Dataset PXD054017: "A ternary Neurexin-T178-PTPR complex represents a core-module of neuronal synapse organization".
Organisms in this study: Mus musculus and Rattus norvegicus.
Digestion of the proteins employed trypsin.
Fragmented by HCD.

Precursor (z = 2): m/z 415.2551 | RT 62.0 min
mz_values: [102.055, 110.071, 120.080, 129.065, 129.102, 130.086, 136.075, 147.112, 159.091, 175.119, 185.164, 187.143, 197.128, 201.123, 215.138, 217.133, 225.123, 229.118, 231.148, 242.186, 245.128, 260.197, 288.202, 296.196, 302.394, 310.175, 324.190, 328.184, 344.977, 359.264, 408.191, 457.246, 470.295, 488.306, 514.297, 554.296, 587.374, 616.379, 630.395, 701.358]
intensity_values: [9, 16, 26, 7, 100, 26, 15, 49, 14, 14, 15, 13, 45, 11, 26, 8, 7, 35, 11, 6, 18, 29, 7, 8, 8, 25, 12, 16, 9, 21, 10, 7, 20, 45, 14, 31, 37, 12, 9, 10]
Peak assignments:
ion	m/z
y1	147.112
y2	260.197
y3	359.264
y4	488.306
y5	587.374
y1-H2O	129.102
y1-NH3	130.086
y2-H2O	242.186
y4-H2O	470.295
b2-H2O	225.123
b3-H2O	324.190
a1	102.055
a2	215.138
VEV-H2O internal	310.175
VEV internal	328.184
Best hit: ELVEVIK (90%)
Chemical formula: C38H68N8O12
Share of listed intensity explained: 54%
Bonds covered: 5 of 6
Measured neutral mass: 828.496 Da
Order not shown by the fragments: E1-L2